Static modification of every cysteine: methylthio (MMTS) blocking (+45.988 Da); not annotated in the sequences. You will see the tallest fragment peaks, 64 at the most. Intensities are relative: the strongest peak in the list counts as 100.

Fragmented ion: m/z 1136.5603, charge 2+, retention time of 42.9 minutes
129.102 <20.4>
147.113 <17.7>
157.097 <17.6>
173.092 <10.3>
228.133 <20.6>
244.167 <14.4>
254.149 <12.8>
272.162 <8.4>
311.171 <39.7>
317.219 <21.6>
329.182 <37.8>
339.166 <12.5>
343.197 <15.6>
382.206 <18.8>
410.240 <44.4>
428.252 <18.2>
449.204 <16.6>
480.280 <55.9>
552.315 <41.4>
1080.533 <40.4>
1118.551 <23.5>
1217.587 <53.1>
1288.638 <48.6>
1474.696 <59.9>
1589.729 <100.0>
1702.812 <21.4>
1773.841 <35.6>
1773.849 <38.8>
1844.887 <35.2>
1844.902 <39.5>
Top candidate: GVATVAAIDADAHQSAAQDYGIK
Reliability: firm, 99%
Modified residues: none
Formula: C97H154N28O35
Monoisotopic mass: 2271.1131 Da
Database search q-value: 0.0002
Taxon: Arabidopsis thaliana
Residues the ladder does not order: G1-V2, A10-D11, Q14-D19, G21-I22
Interpreted peaks: 129.102 (a2), 147.113 (y1), 157.097 (b2), 173.092 (internal AT), 228.133 (b3), 254.149 (internal VAT-H2O), 272.162 (internal VAT), 311.171 (b4-H2O), 317.219 (y3), 329.182 (b4), 343.197 (internal ATVA), 410.240 (b5-H2O), 428.252 (b5), 449.204 (internal DYGI), 480.280 (y4), 552.315 (b7-H2O), 1080.533 (y10), 1217.587 (y11), 1288.638 (y12), 1474.696 (y14), 1589.729 (y15), 1702.812 (y16), 1773.841 (y17), 1844.887 (y18)

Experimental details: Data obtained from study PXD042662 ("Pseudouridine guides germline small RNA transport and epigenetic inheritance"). The sample originates from Arabidopsis thaliana. Conditions of this sample: extract: anti-GFP immunoprecipitation. Protease: trypsin. Instrument used: Orbitrap Exploris 480.